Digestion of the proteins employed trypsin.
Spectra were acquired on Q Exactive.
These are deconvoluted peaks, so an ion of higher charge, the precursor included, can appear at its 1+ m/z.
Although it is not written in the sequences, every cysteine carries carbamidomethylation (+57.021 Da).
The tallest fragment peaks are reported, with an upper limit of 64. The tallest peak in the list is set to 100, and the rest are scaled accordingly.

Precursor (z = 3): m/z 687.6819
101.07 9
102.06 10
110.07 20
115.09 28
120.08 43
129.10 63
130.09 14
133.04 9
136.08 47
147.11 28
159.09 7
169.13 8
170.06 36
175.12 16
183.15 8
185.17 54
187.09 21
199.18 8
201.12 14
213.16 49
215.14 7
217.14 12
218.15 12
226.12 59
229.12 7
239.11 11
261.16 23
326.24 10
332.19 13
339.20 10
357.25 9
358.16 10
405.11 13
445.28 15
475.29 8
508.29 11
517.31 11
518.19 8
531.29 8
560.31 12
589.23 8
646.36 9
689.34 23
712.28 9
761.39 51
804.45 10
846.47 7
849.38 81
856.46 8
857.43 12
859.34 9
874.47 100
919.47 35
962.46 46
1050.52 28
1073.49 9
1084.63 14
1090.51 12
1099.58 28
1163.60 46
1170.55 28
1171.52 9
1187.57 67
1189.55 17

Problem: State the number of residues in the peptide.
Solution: It has 17 residues.

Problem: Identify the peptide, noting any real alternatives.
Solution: KQFIEDLPQICEDLANK
Conf.: very strong

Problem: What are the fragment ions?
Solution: imm. Q = 101.07, imm. E = 102.06, imm. F = 120.08, y1-H2O = 129.10, y1-NH3 = 130.09, imm. C(cam) = 133.04, y1 = 147.11, int(DL-CO) = 201.12, int(PQ) = 226.12, int(DL) = 229.12, y2 = 261.16, y3 = 332.19, int(LPQ) = 339.20, int(IED) = 358.16, int(CED) = 405.11, y4 = 445.28, b4 = 517.31, int(ICED) = 518.19, y5 = 560.31, b5 = 646.36, y6 = 689.34, b6 = 761.39, a7 = 846.47, y7 = 849.38, b7-H2O = 856.46, b7-NH3 = 857.43, b7 = 874.47, y8 = 962.46, y9-NH3 = 1073.49, y9 = 1090.51, b9 = 1099.58, y10-NH3 = 1170.55, y10 = 1187.57

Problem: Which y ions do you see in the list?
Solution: y1, y2, y3, y4, y5, y6, y7, y8, y9 and y10.